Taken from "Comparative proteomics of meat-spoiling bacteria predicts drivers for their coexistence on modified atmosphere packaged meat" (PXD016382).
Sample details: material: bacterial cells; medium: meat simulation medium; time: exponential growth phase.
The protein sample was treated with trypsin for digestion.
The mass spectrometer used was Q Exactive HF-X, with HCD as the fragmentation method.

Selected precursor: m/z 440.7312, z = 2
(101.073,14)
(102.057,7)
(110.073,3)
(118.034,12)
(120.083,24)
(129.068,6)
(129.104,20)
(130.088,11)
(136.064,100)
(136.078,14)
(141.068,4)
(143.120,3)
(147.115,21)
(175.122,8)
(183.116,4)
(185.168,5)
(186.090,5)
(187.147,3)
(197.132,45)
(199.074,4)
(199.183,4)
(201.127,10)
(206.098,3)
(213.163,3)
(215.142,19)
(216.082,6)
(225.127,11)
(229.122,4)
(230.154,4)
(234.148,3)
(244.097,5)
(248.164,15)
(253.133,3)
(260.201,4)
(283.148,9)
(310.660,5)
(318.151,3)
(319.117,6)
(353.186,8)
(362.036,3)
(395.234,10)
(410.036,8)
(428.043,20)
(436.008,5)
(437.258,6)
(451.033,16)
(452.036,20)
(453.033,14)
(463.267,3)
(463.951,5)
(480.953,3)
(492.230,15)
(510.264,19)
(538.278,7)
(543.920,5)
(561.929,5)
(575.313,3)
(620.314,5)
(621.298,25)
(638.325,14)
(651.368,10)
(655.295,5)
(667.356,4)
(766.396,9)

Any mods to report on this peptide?
No, there is none to report.

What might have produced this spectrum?
ELQDFTK 99%

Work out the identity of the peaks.
imm. Q: 101.073
a1: 102.057
imm. F: 120.083
y1-H2O: 129.104
y1-NH3: 130.088
y1: 147.115
a2: 215.142
b2-H2O: 225.127
y2-H2O: 230.154
y2: 248.164
y5-H2O^2: 310.660
b3-H2O: 353.186
y3: 395.234
y4: 510.264
y5-H2O: 620.314
y5-NH3: 621.298
y5: 638.325

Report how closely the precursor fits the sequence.
Calculated m/z: 440.7242; error: +15.9 ppm.